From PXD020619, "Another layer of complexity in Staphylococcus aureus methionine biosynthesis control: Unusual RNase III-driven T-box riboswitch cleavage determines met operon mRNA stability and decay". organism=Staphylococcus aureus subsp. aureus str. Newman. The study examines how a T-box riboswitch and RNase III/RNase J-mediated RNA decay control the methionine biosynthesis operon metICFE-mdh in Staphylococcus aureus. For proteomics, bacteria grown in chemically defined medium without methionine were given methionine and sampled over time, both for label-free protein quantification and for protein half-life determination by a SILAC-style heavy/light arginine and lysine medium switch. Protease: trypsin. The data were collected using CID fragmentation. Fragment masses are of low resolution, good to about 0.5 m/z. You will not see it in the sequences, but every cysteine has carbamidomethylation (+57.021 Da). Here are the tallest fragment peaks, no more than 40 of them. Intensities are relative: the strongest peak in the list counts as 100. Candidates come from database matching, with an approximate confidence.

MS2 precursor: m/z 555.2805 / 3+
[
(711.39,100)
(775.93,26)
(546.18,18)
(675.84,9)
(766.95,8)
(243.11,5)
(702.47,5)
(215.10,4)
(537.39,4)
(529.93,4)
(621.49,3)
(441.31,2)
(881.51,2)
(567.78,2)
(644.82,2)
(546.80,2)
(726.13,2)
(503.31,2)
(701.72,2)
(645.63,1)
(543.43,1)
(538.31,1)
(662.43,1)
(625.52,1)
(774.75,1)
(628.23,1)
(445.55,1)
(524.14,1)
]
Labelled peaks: 675.84 = y11^2, 711.39 = y12^2 +A, 775.93 = y13^2 +E, 243.11 = b2 +IE, 702.47 = y12-H2O^2, 766.95 = y13-H2O^2, 215.10 = a2
Best hit: IEATDEDIDK[+8.0142]ELEK[+8.0142]
Estimated confidence: confident, 99%
Mods: a heavy SILAC label on K10 and a heavy SILAC label on K14 | Molecular formula: C57[13C]12H114N12[15N]4O30 | Calculated mass: 1662.8171 Da | Precursor error: +1.6 ppm | Share of listed intensity explained: 75% | Bonds covered: 3 of 13 | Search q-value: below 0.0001 | Species: Staphylococcus aureus | Precursor neutral mass: 1662.820 Da | Order not fixed by the main ion series: T4-K14